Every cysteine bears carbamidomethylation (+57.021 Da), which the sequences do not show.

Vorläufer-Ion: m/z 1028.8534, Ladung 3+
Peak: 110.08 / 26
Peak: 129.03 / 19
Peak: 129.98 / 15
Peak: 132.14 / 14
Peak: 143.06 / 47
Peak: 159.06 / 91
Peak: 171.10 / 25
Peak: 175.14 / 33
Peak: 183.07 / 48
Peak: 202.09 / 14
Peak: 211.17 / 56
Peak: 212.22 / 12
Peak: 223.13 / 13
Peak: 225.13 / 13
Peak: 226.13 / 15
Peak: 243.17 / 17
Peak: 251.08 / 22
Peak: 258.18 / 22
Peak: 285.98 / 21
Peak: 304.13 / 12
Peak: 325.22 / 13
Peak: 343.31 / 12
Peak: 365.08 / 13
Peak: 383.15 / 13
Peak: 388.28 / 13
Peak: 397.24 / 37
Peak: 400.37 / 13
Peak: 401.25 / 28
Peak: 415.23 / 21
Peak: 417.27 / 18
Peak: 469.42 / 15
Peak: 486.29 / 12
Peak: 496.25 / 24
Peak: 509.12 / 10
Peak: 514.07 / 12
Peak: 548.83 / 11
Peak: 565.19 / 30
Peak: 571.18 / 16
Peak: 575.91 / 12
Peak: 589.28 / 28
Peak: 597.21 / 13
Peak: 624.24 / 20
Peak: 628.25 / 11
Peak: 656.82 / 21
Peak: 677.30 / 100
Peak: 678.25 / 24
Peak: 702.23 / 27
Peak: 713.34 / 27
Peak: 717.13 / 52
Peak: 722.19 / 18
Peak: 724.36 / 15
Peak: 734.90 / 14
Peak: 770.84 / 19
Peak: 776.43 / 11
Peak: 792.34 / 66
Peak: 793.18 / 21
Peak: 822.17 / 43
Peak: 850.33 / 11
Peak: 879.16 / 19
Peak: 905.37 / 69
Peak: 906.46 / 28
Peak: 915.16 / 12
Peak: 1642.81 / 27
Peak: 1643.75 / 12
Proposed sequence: AVDDLNLHSYSNLPIWVNKLDMEIER
Match probability: 99%
Alternatives: n/a
Modified residues: none
Calculated mass: 3083.5386 Da
Share of listed intensity explained: 57%
Bonds covered: 14 of 25
Measured neutral mass: 3083.538 Da
Order not fixed by the main ion series: A1-V2, L5-N6, L7-Y10, S11-L13, W16-K19, M22-E23
Labelled peaks:
H immonium: 110.08
a2: 143.06
W immonium: 159.06
b2: 171.10
y1: 175.14
b3: 285.98
y2: 304.13
b4-H2O: 383.15
b4: 401.25
y3: 417.27
b5-H2O: 496.25
b10^2: 565.19
y15^3 or y10^2: 624.24
b6: 628.25
y5: 677.30
y5 iso1: 678.25
y11^2: 717.13
b13^2: 722.19
b7-NH3: 724.36
b14^2: 770.84
y6: 792.34
y6 iso1: 793.18
y13^2: 822.17
y7: 905.37
y7 iso1: 906.46
y13: 1642.81
y13 iso1: 1643.75

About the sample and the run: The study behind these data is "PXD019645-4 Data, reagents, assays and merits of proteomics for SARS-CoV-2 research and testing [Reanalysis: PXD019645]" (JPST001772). Peptides were produced with trypsin as the protease. What were the spectra measured on? Orbitrap Fusion Lumos. Fragment masses are of low resolution, good to about 0.5 m/z.